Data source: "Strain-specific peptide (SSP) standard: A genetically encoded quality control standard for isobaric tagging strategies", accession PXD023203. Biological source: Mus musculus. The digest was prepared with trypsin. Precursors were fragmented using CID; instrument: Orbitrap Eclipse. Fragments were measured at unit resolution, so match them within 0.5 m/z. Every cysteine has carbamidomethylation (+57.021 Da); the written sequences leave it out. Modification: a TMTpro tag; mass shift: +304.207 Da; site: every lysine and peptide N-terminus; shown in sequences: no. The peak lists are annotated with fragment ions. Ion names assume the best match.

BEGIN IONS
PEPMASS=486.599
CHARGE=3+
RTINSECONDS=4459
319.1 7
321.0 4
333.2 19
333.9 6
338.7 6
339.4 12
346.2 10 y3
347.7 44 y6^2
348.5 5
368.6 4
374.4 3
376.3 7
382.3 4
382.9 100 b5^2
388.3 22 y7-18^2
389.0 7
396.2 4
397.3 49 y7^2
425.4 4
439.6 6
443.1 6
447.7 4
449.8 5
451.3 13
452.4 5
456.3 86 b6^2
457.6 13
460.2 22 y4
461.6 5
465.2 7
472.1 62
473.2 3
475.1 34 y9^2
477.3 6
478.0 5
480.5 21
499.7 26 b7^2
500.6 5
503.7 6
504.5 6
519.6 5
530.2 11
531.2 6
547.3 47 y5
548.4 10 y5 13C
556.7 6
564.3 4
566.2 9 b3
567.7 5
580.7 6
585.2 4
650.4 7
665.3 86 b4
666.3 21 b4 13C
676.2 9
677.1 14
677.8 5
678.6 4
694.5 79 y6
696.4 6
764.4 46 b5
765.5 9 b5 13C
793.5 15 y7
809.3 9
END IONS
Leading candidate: GFGVVFSNGNR
Conf.: confident
Modifications: only the fixed ones | Formula: C59[13C]7H101N17[15N]2O18 | Cleavages seen: 7 of 10 | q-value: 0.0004 | Protein: Cytochrome P450 2C29 (Cyp2c29, Q64458) | Location: 109-119 | Organism: Mus musculus | Measured neutral mass: 1456.775 Da | Order not shown by the fragments: G1-F2, G9-R11